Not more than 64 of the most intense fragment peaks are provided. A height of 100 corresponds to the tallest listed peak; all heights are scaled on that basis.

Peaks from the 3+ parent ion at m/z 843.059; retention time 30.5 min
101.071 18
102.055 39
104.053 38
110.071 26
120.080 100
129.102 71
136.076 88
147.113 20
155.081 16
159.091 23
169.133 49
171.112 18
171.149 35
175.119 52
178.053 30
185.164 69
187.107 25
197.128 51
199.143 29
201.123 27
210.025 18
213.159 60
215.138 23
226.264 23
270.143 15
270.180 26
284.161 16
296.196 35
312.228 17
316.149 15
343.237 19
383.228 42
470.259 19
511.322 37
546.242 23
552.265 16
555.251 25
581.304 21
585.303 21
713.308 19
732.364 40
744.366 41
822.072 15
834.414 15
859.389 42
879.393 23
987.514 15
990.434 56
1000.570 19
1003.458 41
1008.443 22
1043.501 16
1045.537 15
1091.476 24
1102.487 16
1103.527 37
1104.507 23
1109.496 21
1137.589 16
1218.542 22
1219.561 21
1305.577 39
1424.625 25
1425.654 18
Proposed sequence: AREDIFM[Oxidation]ETLSDIMDYYKDR
Confidence: strong
Alternatives: none
Formula: C109H167N27O38S2; Theoretical neutral mass: 2526.1407 Da; Explained intensity: 49%; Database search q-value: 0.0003; Observed mass: 2526.155 Da
Identified fragments:
175.119  y1
581.304  y4
744.366  y5
859.389  y6
990.434  y7
1103.527  y8
552.265  y8^2+
1218.542  y9
1305.577  y10
585.303  b5
732.364  b6
879.393  b7
1008.443  b8
1109.496  b9
555.251  b9^2+
1424.625  b12
1219.561  y19-H2O^2+
1091.476  b9-H2O
546.242  b9-H2O^2+
197.128  internal TL-H2O
201.123  internal LS
215.138  internal TL
316.149  internal LSD
102.055  Imm-E
104.053  Imm-M
120.080  Imm-F
136.076  Imm-Y

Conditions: The digest was prepared with trypsin. Instrument for these spectra: Orbitrap Exploris 480.